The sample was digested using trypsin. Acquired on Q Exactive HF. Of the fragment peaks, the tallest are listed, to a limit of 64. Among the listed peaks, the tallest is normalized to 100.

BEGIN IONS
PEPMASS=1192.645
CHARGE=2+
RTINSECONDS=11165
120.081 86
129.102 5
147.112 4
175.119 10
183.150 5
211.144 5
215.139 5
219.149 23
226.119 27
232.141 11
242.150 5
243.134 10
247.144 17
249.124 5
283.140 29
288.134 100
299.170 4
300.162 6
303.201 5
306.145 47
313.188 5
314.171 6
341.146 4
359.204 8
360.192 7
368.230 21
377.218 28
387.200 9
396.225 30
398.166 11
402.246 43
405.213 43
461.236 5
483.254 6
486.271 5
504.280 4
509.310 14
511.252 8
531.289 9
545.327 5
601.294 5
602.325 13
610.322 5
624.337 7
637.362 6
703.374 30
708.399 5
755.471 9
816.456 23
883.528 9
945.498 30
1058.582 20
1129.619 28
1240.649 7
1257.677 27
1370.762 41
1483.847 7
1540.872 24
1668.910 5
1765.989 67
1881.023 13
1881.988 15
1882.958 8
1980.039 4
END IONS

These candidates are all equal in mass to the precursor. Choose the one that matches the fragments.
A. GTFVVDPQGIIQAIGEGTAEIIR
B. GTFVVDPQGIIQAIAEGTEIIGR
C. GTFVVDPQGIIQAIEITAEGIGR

GTFVVDPQGIIQAIEITAEGIGR, choice C. Matches among the b and y ions: 15 for A, 16 for B and 20 for C.

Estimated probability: 99%
Labelled peaks: 120.081 immonium F | 175.119 y1+ | 215.139 internal-IT | 219.149 internal-FV-CO | 226.119 internal-PQ | 232.141 y2+ | 242.150 internal-IQ | 243.134 internal-IE | 247.144 internal-FV | 249.124 internal-TF | 283.140 internal-PQG | 288.134 b3-H2O+ | 299.170 internal-QGI | 306.145 b3+ | 313.188 internal-IQA | 314.171 internal-VVD | 341.146 internal-DPQ | 377.218 a4+ | 387.200 b4-H2O+ | 396.225 internal-PQGI | 398.166 internal-DPQG | 402.246 y4+ | 405.213 b4+ | 461.236 internal-FVVD | 486.271 b5-H2O+ | 504.280 b5+ | 509.310 internal-PQGII | 531.289 y5+ | 601.294 b6-H2O+ | 602.325 y6+ | 637.362 internal-PQGIIQ | 703.374 y7+ | 816.456 y8+ | 945.498 y9+ | 1058.582 y10+ | 1129.619 y11+ | 1240.649 y12-NH3+ | 1257.677 y12+ | 1370.762 y13+ | 1483.847 y14+ | 1540.872 y15+ | 1668.910 y16+ | 1765.989 y17+ | 1881.023 y18+